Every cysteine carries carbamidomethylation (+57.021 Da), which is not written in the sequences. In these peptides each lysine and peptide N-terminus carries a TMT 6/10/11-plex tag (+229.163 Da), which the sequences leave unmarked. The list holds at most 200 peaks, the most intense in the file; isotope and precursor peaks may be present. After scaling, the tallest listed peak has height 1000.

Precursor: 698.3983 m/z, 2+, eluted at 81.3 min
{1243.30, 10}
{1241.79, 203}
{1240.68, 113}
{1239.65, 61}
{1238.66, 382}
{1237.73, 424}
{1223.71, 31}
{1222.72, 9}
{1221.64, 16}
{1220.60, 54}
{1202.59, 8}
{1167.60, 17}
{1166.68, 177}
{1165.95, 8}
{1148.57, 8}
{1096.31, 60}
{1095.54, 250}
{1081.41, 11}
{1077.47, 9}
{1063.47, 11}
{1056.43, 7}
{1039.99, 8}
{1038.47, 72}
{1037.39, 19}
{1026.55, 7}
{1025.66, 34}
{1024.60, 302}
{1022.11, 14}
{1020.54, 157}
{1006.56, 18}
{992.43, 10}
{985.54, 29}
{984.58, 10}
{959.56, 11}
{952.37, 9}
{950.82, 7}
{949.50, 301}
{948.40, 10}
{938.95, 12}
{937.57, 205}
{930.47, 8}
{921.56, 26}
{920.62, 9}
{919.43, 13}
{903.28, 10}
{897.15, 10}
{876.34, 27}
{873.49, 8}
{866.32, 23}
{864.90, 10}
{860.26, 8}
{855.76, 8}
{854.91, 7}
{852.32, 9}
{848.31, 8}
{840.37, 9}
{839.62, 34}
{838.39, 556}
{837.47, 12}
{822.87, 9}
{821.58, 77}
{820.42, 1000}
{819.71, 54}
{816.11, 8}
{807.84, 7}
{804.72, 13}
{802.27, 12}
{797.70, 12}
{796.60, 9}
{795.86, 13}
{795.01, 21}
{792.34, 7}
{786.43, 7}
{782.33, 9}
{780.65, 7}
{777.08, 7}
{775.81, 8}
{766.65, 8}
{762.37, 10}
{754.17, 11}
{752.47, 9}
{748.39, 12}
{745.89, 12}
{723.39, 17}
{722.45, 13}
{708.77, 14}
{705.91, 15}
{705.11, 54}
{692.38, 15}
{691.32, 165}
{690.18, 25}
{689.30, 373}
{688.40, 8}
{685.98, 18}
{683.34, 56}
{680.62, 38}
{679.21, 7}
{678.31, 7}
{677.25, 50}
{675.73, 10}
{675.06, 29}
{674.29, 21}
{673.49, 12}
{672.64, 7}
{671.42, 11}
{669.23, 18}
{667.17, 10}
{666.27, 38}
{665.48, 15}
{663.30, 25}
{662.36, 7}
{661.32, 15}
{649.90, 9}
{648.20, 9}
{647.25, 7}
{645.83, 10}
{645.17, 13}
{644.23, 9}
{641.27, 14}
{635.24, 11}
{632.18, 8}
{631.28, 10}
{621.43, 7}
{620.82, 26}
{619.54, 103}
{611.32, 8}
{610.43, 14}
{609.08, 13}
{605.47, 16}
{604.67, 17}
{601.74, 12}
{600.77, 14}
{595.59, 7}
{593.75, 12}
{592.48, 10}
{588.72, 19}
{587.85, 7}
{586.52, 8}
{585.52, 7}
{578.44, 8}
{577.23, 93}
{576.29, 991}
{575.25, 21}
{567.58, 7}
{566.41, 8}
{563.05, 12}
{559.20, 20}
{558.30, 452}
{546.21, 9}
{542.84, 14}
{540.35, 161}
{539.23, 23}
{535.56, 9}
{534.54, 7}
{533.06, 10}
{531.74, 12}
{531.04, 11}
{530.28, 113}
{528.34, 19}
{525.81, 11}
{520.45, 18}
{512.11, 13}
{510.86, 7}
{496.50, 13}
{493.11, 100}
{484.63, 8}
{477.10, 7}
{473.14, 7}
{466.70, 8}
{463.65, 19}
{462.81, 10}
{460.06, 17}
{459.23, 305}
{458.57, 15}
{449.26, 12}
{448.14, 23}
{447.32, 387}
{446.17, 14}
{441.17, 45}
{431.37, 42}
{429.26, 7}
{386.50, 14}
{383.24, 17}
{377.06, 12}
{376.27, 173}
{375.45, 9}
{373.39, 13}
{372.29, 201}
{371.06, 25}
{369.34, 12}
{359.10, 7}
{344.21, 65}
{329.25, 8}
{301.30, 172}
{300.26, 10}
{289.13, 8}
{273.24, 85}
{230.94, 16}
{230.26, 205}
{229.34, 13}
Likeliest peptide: AASVFDEAK - very strong
Mods: only the fixed ones | Elemental formula: C57[13C]8H104N12[15N]2O19 | Monoisotopic mass: 1394.7811 Da | Mass error: +0.7 ppm | Bonds covered: 8 of 8 | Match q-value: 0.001 | From protein: Uncharacterized protein (PAPYR_6281, A0ABQ8UFH6) | Organism: Paratrimastix pyriformis | Specificity: one end was not made by the enzyme
Ions assigned: b6 = 820.42, y3 = 576.29, y5 = 838.39, b4 = 558.30, y2 = 447.32, prec-H2O^2 = 689.30, b3 = 459.23, y7 = 1024.60, b7 = 949.50, y8 = 1095.54, y6 = 937.57, b2 = 372.29, y1 = 376.27, b1 = 301.30, y4 = 691.32, b4-H2O = 540.35, b8 = 1020.54, a4 = 530.28, y3 M+1 = 577.23, a1 = 273.24, b6 M+1 = 821.58, a2 = 344.21, b3-H2O = 441.17, a3 = 431.37, y7 M+1 = 1025.66, a7 = 921.56, y2 M+1 = 448.14, y4-NH3 = 674.29, b4 M+1 = 559.20, b3 M+1 = 460.06, y4 M+1 = 692.38, b2 M+1 = 373.39

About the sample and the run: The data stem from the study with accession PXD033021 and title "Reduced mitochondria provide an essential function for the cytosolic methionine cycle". In terms of species, the sample is from Paratrimastix pyriformis. Sample conditions: material: cells; tmt channels: differential centrifugation subcellular fractions (LOPIT). The sample was digested using trypsin. Recorded with CID fragmentation (instrument: Orbitrap Fusion). Low-resolution MS/MS; allow 0.5 m/z on fragment masses.